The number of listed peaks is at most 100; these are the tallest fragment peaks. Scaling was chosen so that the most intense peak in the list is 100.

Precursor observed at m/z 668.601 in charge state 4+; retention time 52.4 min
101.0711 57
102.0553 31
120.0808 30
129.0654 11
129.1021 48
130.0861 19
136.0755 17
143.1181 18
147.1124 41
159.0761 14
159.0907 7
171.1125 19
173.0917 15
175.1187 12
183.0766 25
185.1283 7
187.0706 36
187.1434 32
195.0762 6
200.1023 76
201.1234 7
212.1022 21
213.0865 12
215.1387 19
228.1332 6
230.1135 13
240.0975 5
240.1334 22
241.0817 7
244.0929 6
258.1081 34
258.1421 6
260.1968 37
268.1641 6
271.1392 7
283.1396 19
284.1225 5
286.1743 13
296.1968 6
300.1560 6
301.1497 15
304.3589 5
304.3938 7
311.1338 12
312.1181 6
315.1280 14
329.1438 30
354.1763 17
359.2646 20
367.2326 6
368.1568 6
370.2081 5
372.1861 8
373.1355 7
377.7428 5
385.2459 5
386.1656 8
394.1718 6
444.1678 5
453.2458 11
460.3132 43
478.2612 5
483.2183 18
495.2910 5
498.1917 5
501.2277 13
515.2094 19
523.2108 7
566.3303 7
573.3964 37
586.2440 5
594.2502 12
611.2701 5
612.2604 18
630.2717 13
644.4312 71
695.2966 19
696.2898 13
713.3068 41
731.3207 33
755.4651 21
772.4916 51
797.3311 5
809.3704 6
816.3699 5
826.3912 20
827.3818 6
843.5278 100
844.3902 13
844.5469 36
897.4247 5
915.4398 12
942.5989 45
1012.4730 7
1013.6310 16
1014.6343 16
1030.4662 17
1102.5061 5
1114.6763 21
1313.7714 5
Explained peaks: 147.1124 y1 +K | 260.1968 y2 +L | 359.2646 y3 +V | 460.3132 y4 +T | 573.3964 y5 +L | 644.4312 y6 +A | 772.4916 y7 +Q | 843.5278 y8 +A | 942.5989 y9 +V | 1013.6310 y10 +A | 1114.6763 y11 +T | 1313.7714 y13 +AQ | 258.1421 b2 +EK | 372.1861 b3 +N | 501.2277 b4 +E | 630.2717 b5 +E | 731.3207 b6 +T | 915.4398 b8 +IA | 1030.4662 b9 +D | 129.1021 y1-H2O | 130.0861 y1-NH3 | 755.4651 y7-NH3 | 377.7428 y7-H2O²⁺ | 240.1334 b2-H2O | 354.1763 b3-H2O | 483.2183 b4-H2O | 612.2604 b5-H2O | 713.3068 b6-H2O | 826.3912 b7-H2O | 827.3818 b7-NH3 | 897.4247 b8-H2O | 102.0553 a1 | 143.1181 int(AV-CO) | 159.0761 int(AD-CO) | 171.1125 int(AV) | 173.0917 int(TA) | 185.1283 int(IA) | 187.0706 int(AD) | 187.1434 int(TI-CO) | 200.1023 int(AQ) | 201.1234 int(TV) | 212.1022 int(QT-H2O) | 215.1387 int(TI) | 230.1135 int(QT) | 240.0975 int(QE-H2O) | 244.0929 int(NE) | 258.1081 int(QE) | 268.1641 int(TIA-H2O) | 271.1392 int(AQA) | 283.1396 int(AQT-H2O) | 286.1743 int(TIA) | 300.1560 int(IAD) | 301.1497 int(AQT) | 311.1338 int(AQE-H2O) | 315.1280 int(DAQ) | 329.1438 int(AQE) | 370.2081 int(AVAQ) | 373.1355 int(NEE) | 385.2459 int(ALTV) | 386.1656 int(ADAQ) | 444.1678 int(DAQE) | 101.0711 immonium Q | 1014.6343 y10 isotope
Suggested sequence: EKNEETIADAQEAQTAVAQALTVLK, 99%
Modifications: none
Stretches of unproven order: E1-K2, I7-A8, A10-E12, A13-Q14

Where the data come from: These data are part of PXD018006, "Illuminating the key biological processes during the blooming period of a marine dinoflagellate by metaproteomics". Species sampled: Prorocentrum donghaiense. Conditions of this sample: material: cells (field phytoplankton); setting: coastal sea, dinoflagellate bloom area; extract: tryptic peptides, high-pH reversed-phase fraction. The digesting enzyme was trypsin. Mass spectrometer: Q Exactive HF. Fragmentation method: HCD.